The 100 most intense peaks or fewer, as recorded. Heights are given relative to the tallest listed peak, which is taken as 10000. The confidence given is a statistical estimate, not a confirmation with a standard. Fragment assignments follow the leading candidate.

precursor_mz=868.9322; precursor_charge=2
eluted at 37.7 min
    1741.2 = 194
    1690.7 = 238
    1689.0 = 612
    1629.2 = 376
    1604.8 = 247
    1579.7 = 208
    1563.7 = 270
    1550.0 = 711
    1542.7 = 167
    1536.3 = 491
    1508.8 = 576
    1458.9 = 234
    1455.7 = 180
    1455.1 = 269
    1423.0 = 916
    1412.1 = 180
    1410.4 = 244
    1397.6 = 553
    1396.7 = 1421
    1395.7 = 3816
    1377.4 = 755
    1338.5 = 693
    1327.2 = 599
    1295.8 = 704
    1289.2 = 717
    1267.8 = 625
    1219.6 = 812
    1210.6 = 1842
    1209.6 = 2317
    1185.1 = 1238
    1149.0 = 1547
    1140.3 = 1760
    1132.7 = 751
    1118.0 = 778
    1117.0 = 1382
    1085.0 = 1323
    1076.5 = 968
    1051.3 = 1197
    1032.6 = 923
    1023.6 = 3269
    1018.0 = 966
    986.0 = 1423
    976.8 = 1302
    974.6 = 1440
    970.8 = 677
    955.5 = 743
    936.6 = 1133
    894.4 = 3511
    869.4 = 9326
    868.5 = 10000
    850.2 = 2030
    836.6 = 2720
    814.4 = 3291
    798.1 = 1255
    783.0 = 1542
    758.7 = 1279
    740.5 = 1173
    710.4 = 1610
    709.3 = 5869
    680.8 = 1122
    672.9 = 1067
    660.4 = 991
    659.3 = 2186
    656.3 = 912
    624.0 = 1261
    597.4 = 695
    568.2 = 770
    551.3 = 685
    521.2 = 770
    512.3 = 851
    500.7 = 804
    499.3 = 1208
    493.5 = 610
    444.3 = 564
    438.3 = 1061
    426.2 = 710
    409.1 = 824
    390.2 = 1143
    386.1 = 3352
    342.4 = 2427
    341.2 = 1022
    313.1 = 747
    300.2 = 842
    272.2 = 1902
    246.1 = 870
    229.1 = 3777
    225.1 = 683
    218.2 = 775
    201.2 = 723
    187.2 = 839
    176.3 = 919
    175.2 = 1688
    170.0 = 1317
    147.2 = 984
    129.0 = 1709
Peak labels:
175.2,y1 +R
272.2,y2 +P
386.1,y3 +N
499.3,y4 +I
709.3,y6 +PL
894.4,y8 +GQ
1023.6,y9 +E
512.3,y9^2
1209.6,y11 +GE
1338.5,y12 +E
1395.7,y13 +G
1508.8,y14 +I
229.1,b2 +NN
342.4,b3 +I
1604.8,y15-H2O
568.2,b6-NH3
201.2,a2
710.4,y6 isotope
1210.6,y11 isotope
1396.7,y13 isotope
Suggested sequence: NNIGEGEEGQPLINPR [99%]
Formula: C72H117N23O27 | Monoisotopic mass: 1735.8489 Da | Intensity explained: 32% | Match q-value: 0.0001 | Organism: Xenopus laevis | Precursor neutral mass: 1735.850 Da

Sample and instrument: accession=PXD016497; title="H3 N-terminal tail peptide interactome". The specimen is from Xenopus laevis. The sample: material: egg extract; extract: biotinylated H3.3 N-terminal tail peptide pull-down, streptavidin beads. Cleaved with trypsin. The spectra come from Orbitrap Fusion, and fragmentation was by HCD. Fragment m/z values are accurate only to about 0.5.